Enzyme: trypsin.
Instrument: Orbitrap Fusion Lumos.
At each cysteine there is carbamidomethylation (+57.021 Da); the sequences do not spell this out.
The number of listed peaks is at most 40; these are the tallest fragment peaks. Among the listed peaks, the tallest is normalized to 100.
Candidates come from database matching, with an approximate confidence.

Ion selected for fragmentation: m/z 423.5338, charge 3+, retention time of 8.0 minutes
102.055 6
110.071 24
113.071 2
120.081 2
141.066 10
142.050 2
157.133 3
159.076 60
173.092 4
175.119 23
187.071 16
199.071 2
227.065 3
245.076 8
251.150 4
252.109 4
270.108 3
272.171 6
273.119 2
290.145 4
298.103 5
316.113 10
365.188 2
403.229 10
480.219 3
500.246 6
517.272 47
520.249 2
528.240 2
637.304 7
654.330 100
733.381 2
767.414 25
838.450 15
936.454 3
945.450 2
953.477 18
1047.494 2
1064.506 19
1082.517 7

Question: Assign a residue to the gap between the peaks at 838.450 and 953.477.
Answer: Observed 115.027, residue mass 115.027, matched to aspartate (D).

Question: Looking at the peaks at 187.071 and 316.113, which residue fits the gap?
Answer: The two peaks differ by 129.042; this matches glutamate (E), residue mass 129.043.

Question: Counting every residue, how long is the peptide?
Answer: It contains 11 residues.

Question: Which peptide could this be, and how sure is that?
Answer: DAEDALHNLDR [confident, 99%]

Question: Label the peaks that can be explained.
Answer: y1 at 175.12 | y2 at 290.15 | y3 at 403.23 | y4 at 517.27 | y5 at 654.33 | y6 at 767.41 | y7 at 838.45 | y8 at 953.48 | y9 at 1082.52 | b2 at 187.07 | b3 at 316.11 | y2-NH3 at 273.12 | y4-NH3 at 500.25 | y5-NH3 at 637.30 | y8-NH3 at 936.45 | y9-H2O at 1064.51 | b3-H2O at 298.10 | a2 at 159.08 | internal-ED-H2O at 227.07 | internal-ED at 245.08 | internal-LH at 251.15 | internal-HN at 252.11 | internal-HNLD at 480.22 | imm E at 102.06 | imm H at 110.07

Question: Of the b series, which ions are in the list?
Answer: b2 and b3.

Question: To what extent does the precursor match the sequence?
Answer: The computed m/z is 423.5337; the error is therefore +0.2 ppm.